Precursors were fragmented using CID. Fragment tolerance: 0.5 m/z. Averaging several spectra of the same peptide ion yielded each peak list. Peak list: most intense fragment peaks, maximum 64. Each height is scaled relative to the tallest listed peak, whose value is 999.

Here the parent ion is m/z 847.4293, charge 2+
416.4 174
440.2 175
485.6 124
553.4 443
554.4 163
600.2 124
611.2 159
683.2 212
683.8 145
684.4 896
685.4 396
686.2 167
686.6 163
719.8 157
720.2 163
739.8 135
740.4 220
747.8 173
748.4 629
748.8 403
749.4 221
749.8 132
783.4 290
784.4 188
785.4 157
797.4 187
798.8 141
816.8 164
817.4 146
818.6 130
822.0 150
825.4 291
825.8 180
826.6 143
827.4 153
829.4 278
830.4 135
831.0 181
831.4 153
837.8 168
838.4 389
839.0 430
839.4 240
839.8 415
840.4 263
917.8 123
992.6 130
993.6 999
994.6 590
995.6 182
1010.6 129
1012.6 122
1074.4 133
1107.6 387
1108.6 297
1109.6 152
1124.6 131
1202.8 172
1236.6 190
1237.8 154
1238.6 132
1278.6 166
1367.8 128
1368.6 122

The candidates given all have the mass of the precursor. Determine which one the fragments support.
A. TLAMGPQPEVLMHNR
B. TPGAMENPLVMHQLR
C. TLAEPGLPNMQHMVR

Select B (TPGAMENPLVMHQLR).

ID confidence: confident
Assigned peaks: 993.6 = y8+, 684.4 = y5+, 748.4 = y13++, 994.6 = y8+ isotope, 553.4 = y4+, 685.4 = y5+ isotope, 838.4 = precursor-H2O++, 1107.6 = y9+, 1108.6 = y9+ isotope, 783.4 = y6+, 683.2 = b7-H2O+, 1236.6 = y10+, 784.4 = y6+ isotope, 440.2 = b5-H2O+, 416.4 = y3+, 1278.6 = b12+, 554.4 = y4+ isotope, 1124.6 = b11-NH3+, 1010.6 = b10+, 1367.8 = y11+